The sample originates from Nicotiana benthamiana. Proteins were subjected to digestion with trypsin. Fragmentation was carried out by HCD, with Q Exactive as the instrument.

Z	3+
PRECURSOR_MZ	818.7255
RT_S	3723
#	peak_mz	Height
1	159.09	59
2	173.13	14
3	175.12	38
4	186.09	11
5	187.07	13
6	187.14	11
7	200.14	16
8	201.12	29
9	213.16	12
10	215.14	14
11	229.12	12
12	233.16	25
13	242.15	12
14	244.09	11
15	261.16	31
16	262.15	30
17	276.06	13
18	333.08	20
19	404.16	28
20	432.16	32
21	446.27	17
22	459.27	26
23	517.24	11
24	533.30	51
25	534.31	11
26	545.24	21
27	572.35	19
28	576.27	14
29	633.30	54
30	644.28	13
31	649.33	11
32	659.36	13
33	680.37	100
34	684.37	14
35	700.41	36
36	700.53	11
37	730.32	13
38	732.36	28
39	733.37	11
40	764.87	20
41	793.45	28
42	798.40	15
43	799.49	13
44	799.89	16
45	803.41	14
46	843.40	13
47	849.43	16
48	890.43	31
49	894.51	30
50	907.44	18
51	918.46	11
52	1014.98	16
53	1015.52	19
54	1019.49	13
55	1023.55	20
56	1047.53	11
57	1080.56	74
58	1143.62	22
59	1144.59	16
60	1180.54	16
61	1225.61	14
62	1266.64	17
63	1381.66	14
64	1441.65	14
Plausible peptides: {"C(cam)DGVIGQLTEDWGETLFSALSR": 0.99}
Calculated monoisotopic mass: 2453.1533 Da
Error: +0.6 ppm
Intensity explained: 57%
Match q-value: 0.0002
Neutral mass: 2453.155 Da
Stretches of unproven order: C1-D2, G6-Q7, T9-E10, A19-L20
Assignments:
ion	m/z
imm. W	159.09
int LS-CO	173.13
y1	175.12
int GQ	186.09
int GE	187.07
int LT-CO	187.14
int LS	201.12
int VI	213.16
int LT	215.14
int LF-CO	233.16
int QL	242.15
int LF	261.16
y2	262.15
b2	276.06
b3	333.08
a4	404.16
b4	432.16
y4	446.27
a5	517.24
y5	533.30
b5	545.24
y6	680.37
b7	730.32
y7	793.45
b8	843.40
y8	894.51
y9	1023.55
y10	1080.56
y11	1266.64
y12	1381.66